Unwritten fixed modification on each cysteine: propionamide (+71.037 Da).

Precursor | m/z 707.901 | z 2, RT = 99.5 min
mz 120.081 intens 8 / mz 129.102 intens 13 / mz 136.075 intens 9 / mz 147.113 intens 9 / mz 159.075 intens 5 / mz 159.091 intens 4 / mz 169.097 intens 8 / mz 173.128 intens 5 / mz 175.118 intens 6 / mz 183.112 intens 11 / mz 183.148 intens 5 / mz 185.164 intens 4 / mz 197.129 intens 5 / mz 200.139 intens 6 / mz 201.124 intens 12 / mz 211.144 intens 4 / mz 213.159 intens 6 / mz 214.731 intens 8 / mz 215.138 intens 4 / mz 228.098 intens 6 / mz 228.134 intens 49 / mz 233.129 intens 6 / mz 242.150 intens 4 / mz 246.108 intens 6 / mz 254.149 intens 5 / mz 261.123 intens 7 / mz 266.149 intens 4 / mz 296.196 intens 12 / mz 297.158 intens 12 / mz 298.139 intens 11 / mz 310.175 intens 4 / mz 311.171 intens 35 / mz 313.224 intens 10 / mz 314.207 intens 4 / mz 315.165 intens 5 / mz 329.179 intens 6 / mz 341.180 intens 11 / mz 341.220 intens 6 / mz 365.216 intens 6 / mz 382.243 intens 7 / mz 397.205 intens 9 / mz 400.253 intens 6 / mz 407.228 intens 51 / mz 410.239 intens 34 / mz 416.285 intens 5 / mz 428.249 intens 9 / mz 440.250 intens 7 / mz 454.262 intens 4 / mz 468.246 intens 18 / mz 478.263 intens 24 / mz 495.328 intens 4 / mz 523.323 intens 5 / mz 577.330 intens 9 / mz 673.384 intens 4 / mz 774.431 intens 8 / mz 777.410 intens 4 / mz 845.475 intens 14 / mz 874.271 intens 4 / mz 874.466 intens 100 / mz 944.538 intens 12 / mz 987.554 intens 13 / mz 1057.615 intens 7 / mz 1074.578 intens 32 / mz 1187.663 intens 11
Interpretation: AGVLSLPAEVAPYK 0.99
Calculated mass: 1413.7868 Da
Intensity explained: 71%
Backbone bonds with an ion: 10 of 13
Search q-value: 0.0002
Peak labels:
* 129.10 = y1-H2O
* 136.08 = immonium Y
* 147.11 = y1
* 169.10 = int(PA)
* 173.13 = int(LS-CO)
* 183.11 = int(LS-H2O)
* 183.15 = int(LP-CO)
* 185.16 = int(VL-CO)
* 200.14 = a3
* 201.12 = int(LS)
* 211.14 = int(LP)
* 213.16 = int(VL)
* 228.13 = b3
* 233.13 = int(PY-CO)
* 261.12 = int(PY)
* 296.20 = int(LSL-H2O)
* 298.14 = int(PAE)
* 310.18 = y2
* 313.22 = a4
* 314.21 = int(LSL)
* 341.22 = b4
* 397.21 = int(PAEV)
* 400.25 = a5
* 407.23 = y3
* 410.24 = b5-H2O
* 428.25 = b5
* 468.25 = int(PAEVA)
* 478.26 = y4
* 523.32 = b6-H2O
* 577.33 = y5
* 777.41 = y7
* 874.47 = y8
* 987.55 = y9
* 1074.58 = y10
* 1187.66 = y11

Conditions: The study isolates and characterises a virophage (PgVV-14T) that co-infects the alga Phaeocystis globosa together with the giant virus PgV-14T. Proteomics was done on purified viral particles, a virophage-only lysate, and infected versus control cells at early, middle and late infection (4, 6 and 8 h). The sample: method: Q Exactive HF. Digestion: trypsin. Fragmentation = HCD.